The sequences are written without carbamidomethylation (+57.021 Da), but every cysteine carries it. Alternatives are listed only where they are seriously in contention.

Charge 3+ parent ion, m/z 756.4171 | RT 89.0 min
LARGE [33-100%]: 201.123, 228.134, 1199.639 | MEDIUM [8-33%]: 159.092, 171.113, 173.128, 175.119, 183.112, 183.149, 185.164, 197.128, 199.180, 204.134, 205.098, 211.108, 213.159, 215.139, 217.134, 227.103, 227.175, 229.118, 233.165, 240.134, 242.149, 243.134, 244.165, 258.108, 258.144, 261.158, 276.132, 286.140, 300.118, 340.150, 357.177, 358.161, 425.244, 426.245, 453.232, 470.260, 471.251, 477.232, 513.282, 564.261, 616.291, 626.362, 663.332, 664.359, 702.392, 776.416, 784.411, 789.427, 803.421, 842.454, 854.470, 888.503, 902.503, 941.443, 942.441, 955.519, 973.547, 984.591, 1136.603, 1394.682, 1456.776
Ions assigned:
* 175.119 = y1 +R
* 426.245 = y4 +PGP
* 513.282 = y5 +S
* 626.362 = y6 +I
* 854.470 = y8 +VE
* 955.519 = y9 +T
* 1199.639 = y11 +PF
* 1456.776 = y13 +EK
* 842.454 = y15++ +VQ
* 229.118 = b2 +EV
* 358.161 = b3 +E
* 784.411 = y14-NH3++
* 211.108 = b2-H2O
* 340.150 = b3-H2O
* 453.232 = b4-H2O
* 201.123 = a2
* 357.177 = int(VQE)
* 470.260 = int(IVQE)
* 477.232 = int(FTVE)
Ranking:
- EVELIVQEKPFTVEISPGPR	99%
Elemental formula: C103H167N25O32 | Calculated mass: 2266.2209 Da | Share of listed intensity explained: 40% | Cleavages seen: 11 of 19 | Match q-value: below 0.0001 | Species: Homo sapiens | Precursor neutral mass: 2266.229 Da

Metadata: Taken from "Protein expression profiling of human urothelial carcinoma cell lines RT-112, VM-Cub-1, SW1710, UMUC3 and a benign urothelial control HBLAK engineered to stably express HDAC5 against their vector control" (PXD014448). Taxonomy: Homo sapiens. The study examines how stable lentiviral overexpression of HDAC5 changes the proteome of four urothelial carcinoma cell lines (RT112, VM-Cub-1, SW1710, UM-UC-3), each compared with its vector-only control. A benign immortalized urothelial cell line (HBLAK) with vector only was included as a non-cancerous reference. Cells lysed in urea/thiourea/CHAPS buffer, proteins stacked in acrylamide gel, in-gel trypsin digestion; label-free LC-MS on Ultimate 3000 RSLC with 2 h gradient and Q Exactive Plus, data-dependent top10; MaxQuant LFQ. Conditions of this sample: strain: SW1710; material: cultured cells; genotype: HDAC5 overexpression (lentiviral); health: urothelial carcinoma; medium: DMEM GlutaMAX with 10% fetal calf serum. Proteins were digested with trypsin. The peptide ions were fragmented by HCD.